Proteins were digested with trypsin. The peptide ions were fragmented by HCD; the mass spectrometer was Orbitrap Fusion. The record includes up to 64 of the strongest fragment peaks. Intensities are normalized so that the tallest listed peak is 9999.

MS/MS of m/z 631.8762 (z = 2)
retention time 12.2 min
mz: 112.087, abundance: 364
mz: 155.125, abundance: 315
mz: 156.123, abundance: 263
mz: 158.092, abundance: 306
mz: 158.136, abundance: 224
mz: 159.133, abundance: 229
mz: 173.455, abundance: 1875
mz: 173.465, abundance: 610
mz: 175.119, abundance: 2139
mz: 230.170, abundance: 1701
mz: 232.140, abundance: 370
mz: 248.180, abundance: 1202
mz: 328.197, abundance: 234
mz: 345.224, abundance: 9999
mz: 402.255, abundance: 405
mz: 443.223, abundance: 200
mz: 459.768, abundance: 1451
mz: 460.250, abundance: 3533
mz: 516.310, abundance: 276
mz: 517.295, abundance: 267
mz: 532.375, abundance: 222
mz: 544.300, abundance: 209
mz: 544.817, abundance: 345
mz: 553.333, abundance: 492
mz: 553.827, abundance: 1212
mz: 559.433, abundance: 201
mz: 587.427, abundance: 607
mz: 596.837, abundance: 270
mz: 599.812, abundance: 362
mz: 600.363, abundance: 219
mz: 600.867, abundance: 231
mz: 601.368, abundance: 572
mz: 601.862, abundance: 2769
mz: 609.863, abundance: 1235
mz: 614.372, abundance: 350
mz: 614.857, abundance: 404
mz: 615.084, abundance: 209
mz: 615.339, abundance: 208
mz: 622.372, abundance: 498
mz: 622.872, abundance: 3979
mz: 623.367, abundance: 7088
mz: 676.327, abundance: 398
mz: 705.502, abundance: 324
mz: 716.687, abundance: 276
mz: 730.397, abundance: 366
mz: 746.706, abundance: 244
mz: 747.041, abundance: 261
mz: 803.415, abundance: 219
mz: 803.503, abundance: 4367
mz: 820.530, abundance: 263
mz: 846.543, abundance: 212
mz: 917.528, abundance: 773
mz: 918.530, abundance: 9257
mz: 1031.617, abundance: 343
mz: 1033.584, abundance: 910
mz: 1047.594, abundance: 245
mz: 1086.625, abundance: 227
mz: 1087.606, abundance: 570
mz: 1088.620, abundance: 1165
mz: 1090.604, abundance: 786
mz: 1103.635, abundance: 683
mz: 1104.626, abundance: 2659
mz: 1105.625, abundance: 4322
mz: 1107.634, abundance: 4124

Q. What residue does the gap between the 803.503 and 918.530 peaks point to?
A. The residue matching the gap of 115.027 is aspartate (D), residue mass 115.027.

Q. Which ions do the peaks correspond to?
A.
immonium R-NH3: 112.087
y1-NH3: 158.092
y1: 175.119
tag ion: 230.170
y2: 232.140
y3-NH3: 328.197
y3: 345.224
y4-NH3: 443.223
b4^2: 459.768
y4: 460.250
b5^2: 516.310
b6^2: 544.817
a1: 559.433
b1: 587.427
precursor-H2O^2: 622.872
precursor-NH3^2: 623.367
y6: 676.327
b3: 803.503
b4: 918.530
b5: 1031.617

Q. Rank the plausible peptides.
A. [+229.1629]-K[+229.1629]TDDLGR
Conf.: very strong, 99%

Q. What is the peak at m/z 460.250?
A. The peak at m/z 460.250 comes from y4, that is, the last 4 residues (DLGR), charge 1+.